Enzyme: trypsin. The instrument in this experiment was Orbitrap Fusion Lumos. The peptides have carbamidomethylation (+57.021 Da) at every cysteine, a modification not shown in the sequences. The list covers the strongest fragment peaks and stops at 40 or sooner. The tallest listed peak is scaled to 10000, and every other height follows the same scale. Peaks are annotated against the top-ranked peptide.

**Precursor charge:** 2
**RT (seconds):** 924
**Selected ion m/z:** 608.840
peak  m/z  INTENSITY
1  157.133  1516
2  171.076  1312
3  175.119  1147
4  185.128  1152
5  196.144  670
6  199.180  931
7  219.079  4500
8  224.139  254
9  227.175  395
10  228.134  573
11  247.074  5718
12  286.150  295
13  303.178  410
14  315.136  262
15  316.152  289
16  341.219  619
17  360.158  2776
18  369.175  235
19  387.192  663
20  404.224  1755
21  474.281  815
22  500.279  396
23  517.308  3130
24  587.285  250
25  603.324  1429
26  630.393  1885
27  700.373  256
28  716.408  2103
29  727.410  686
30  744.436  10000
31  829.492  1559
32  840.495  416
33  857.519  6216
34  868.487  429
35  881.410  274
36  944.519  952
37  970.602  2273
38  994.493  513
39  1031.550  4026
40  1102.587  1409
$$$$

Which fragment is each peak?
175.119 -> y(1) +R, 303.178 -> y(2) +Q, 404.224 -> y(3) +T, 517.308 -> y(4) +L, 630.393 -> y(5) +I, 744.436 -> y(6) +N, 857.519 -> y(7) +I, 970.602 -> y(8) +L, 247.074 -> b(2) +DM, 360.158 -> b(3) +L, 587.285 -> b(5) +IN, 700.373 -> b(6) +I, 286.150 -> y(2)-NH3, 500.279 -> y(4)-NH3, 727.410 -> y(6)-NH3, 840.495 -> y(7)-NH3, 219.079 -> a(2), 199.180 -> internal LI-CO, 227.175 -> internal LI, 228.134 -> internal IN, 341.219 -> internal LIN

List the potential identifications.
{"DMLINILTQR": "99%"}